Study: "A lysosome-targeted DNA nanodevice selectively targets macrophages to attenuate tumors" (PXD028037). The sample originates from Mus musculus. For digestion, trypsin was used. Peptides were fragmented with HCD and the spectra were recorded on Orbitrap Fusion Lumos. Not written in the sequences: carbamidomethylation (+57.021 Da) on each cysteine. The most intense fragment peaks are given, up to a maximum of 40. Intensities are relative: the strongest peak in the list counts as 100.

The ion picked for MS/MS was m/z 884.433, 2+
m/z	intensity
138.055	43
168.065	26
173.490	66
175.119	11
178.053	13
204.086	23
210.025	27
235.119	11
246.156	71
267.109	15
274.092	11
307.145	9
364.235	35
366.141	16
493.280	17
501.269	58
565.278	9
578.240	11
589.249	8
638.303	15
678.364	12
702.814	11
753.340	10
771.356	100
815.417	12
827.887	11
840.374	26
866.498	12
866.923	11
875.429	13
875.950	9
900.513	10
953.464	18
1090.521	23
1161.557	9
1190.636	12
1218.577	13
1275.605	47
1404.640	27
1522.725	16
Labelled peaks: {"175.119": "y1+", "246.156": "y2+", "578.240": "y5+", "840.374": "y7+", "953.464": "y8+", "1090.521": "y9+", "1161.557": "y10+", "1218.577": "y11+", "1275.605": "y12+", "638.303": "y12++", "1404.640": "y13+", "702.814": "y13++", "771.356": "y14++", "827.887": "y15++", "364.235": "b3+", "493.280": "b4+", "678.364": "b7+", "815.417": "b8+", "1190.636": "b11+", "1522.725": "b14+", "875.429": "prec-H2O++", "267.109": "HE internal"}
What it could be:
1. LIHEGGAHIYVCGDAR	99%
Mods: only the fixed ones; Intensity explained: 59%; Bond coverage: 12 of 15; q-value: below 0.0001; From protein: NADPH--cytochrome P450 reductase (Por, P37040); Measured neutral mass: 1766.851 Da